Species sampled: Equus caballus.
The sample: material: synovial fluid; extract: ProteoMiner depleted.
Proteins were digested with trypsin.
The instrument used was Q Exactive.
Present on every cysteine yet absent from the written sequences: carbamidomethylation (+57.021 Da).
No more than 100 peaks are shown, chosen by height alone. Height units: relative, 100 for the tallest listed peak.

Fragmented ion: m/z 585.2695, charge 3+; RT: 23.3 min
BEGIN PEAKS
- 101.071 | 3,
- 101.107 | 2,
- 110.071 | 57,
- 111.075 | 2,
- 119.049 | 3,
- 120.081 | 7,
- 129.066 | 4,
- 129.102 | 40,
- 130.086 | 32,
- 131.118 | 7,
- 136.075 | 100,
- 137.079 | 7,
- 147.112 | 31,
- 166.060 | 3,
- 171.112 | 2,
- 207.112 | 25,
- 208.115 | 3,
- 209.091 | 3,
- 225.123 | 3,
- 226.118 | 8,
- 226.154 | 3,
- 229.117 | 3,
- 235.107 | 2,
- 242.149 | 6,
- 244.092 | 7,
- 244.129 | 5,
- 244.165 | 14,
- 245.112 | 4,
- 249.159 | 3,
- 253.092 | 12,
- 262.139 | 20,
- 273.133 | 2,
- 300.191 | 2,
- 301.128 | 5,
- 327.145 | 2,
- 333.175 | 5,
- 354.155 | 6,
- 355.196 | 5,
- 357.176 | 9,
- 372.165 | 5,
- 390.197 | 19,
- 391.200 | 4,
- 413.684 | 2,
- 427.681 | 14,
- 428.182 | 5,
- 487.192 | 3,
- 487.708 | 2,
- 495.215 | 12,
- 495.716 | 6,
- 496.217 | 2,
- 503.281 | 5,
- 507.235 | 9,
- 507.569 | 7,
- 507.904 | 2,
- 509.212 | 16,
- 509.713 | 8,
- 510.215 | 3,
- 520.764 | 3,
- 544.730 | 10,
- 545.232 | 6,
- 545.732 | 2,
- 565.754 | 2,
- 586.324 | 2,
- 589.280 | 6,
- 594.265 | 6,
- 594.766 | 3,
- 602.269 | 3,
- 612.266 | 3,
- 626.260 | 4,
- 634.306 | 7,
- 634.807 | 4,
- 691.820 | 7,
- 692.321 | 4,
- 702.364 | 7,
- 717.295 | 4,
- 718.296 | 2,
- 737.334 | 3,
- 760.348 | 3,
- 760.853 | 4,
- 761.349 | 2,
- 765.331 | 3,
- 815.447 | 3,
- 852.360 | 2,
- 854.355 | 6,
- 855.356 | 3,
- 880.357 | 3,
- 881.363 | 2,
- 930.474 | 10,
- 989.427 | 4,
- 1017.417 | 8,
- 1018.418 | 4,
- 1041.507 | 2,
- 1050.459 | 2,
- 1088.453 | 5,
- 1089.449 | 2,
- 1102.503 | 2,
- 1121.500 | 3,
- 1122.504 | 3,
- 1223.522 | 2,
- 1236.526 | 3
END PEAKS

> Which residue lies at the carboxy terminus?
The residue is lysine (K).

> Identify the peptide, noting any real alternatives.
AYHDMREANYIGADK
Posterior probability: 99%

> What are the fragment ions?
147.112: y1, 262.139: y2, 333.175: y3, 390.197: y4, 503.281: y5, 634.306: y11 2+, 691.820: y12 2+, 760.348: y13 2+, 507.235: y13 3+, 235.107: b2, 372.165: b3, 487.192: b4, 487.708: b8 2+, 1088.453: b9, 544.730: b9 2+, 626.260: b10 2+, 129.102: y1-H2O, 130.086: y1-NH3, 244.129: y2-H2O, 245.112: y2-NH3, 354.155: b3-H2O, 207.112: a2, 101.071: internal GA-CO, 129.066: internal GA, 171.112: internal IG, 242.149: internal IGA, 244.092: internal GAD, 253.092: internal HD, 273.133: internal YH-CO, 301.128: internal YH, 357.176: internal IGAD, 101.107: K immonium, 110.071: H immonium, 136.075: Y immonium, 111.075: H immonium M+1, 137.079: Y immonium M+1, 208.115: a2 M+1, 391.200: y4 M+1, 507.569: y13 3+ M+1, 507.904: y13 3+ M+2, 545.232: b9 2+ M+1, 545.732: b9 2+ M+2, 634.807: y11 2+ M+1, 692.321: y12 2+ M+1, 760.853: y13 2+ M+1, 761.349: y13 2+ M+2, 1089.449: b9 M+1